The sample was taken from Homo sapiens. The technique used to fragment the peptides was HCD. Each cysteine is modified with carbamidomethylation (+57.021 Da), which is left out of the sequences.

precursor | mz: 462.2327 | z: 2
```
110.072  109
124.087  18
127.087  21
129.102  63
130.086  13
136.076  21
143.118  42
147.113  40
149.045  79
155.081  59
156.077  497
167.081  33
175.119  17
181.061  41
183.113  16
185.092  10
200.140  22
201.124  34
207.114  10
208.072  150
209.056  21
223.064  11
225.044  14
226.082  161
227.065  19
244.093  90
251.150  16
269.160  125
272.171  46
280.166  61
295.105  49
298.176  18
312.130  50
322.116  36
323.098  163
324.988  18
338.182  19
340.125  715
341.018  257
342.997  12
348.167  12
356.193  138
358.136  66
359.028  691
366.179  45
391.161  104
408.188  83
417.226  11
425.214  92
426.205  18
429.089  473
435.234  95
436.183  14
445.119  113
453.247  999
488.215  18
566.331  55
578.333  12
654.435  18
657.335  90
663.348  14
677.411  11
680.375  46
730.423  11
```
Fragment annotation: y1 = 156.077; y2 = 269.160; y3 = 356.193; y4 = 453.247; y5 = 566.331; y6 = 680.375; b2 = 244.093; b3 = 358.136; y2-18 = 251.150; y3-18 = 338.182; y4-18 = 435.234; y6-17 = 663.348; b2-18 = 226.082; b2-17 = 227.065; b3-18 = 340.125; int(PS-18) = 167.081; int(SL-18) = 183.113; int(PS) = 185.092; int(SL) = 201.124; int(LPS-18) = 280.166; int(LPS) = 298.176; immonium H = 110.072
Plausible peptides:
* ENNLPSLH 99%
PTMs: none
Formula: C39H62N12O14
Error: +0.0 ppm
Explained intensity: 52%
Bonds covered: 6 of 7
From protein: Protocadherin-12 (PCDH12, Q9NPG4)
Protein's organism: Homo sapiens
Precursor neutral mass: 922.451 Da
Residues the ladder does not order: E1-N2